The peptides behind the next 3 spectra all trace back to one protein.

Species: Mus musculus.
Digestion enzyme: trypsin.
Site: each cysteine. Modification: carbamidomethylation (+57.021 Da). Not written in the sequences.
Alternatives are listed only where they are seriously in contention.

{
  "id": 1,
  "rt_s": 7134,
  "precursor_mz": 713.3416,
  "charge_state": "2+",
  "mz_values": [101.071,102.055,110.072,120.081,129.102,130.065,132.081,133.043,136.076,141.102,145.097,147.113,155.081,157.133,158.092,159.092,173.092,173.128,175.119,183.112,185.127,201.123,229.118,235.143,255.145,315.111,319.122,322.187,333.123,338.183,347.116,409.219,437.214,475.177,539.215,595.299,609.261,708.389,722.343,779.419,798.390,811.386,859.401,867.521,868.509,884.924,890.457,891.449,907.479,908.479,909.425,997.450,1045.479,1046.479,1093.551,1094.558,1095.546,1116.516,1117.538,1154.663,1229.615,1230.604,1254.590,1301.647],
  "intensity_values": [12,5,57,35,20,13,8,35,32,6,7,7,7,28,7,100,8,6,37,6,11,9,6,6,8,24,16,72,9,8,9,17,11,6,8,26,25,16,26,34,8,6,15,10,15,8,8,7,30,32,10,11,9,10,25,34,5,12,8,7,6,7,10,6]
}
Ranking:
1. ATCWQALWAYR 99%
Fragment annotation:
Imm-W 159.092
y(1) 175.119
Imm-C(cam) 133.043
y(8) isotope 1094.558
y(6) 779.419
y(7) isotope 908.479
Imm-Y 136.076
y(7) 907.479
y(4) 595.299
y(8) 1093.551
b(3)-H2O 315.111
y(3) 409.219
y(5) 708.389
Imm-Q 101.071
b(3) 333.123
y(2) 338.183
y(7)-NH3 890.457
b(2) 173.092
a(2) 145.097
b(2)-H2O 155.081
y(1)-NH3 158.092
int CWQ 475.177
Probable co-eluting peptide: ALWTNDHALAWHLGDDFR (3+, m/z 713.35): b(2) 185.127, y(2) 322.187, y(3) 437.214, y(5) 609.261, y(6) 722.343, y(7) 859.401, b(8) 909.425, y(8) 1045.479, y(9) 1116.516

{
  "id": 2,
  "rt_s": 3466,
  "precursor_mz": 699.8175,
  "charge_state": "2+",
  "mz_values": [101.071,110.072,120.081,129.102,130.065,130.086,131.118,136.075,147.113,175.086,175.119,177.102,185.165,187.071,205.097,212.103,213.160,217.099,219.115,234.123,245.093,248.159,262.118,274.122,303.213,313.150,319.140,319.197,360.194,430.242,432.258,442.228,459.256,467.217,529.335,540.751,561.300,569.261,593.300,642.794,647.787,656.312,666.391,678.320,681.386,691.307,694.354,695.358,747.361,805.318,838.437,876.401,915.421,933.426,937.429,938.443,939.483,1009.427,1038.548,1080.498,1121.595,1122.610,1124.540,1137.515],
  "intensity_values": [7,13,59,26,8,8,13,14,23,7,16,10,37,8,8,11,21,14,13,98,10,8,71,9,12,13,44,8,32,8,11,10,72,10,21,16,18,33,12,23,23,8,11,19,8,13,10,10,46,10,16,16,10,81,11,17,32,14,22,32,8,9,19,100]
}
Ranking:
1. NFGFGEGEEERK 99%
Fragment annotation:
y(10) 1137.515
a(2) 234.123
y(8) 933.426
b(2) 262.118
Imm-F 120.081
y(6) 747.361
b(3) 319.140
y(10)++ 569.261
y(9) 1080.498
y(1)-H2O 129.102
y(11)++ 642.794
y(1) 147.113
y(4) 561.300
y(9)++ 540.751
y(7) 876.401
precursor-NH3++ 691.307
y(2) 303.213
y(3) 432.258
b(2)-NH3 245.093
y(8)++ 467.217
y(8)-H2O 915.421
int FG-CO 177.102
int FG 205.097
int GE 187.071
y(1)-NH3 130.086

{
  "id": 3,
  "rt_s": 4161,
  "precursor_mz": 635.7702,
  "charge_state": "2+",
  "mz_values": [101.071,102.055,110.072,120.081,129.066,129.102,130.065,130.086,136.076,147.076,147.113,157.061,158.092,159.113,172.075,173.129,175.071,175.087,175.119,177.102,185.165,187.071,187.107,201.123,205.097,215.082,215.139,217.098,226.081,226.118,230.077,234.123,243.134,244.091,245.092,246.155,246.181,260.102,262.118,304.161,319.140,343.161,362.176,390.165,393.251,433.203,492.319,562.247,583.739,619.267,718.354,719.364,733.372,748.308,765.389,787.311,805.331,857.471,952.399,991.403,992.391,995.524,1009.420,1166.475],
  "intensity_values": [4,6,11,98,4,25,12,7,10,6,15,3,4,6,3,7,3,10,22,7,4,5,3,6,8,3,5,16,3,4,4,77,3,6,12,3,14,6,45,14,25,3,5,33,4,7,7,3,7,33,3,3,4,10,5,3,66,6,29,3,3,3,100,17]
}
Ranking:
1. NFGFGEGEEER 99%
Fragment annotation:
y(9) 1009.420
Imm-F 120.081
a(2) 234.123
y(7) 805.331
b(2) 262.118
y(5) 619.267
y(8) 952.399
b(3) 319.140
y(1) 175.119
y(2) 304.161
b(2)-NH3 245.092
y(6) 748.308
int FG 205.097
int FG-CO 177.102
y(3) 433.203
Imm-E 102.055
int GEG 244.091
int GE 187.071
y(1)-NH3 158.092
int GEG-H2O 226.081
y(9)-NH3 992.391
y(9)-H2O 991.403
y(4) 562.247

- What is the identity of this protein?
  Solute carrier family 13 member 2 (Slc13a2, Q9ES88).

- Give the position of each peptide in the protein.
  ATCWQALWAYR (2-12), NFGFGEGEEER (292-302), NFGFGEGEEERK (292-303).

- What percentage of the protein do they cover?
  23/586 residues (4%).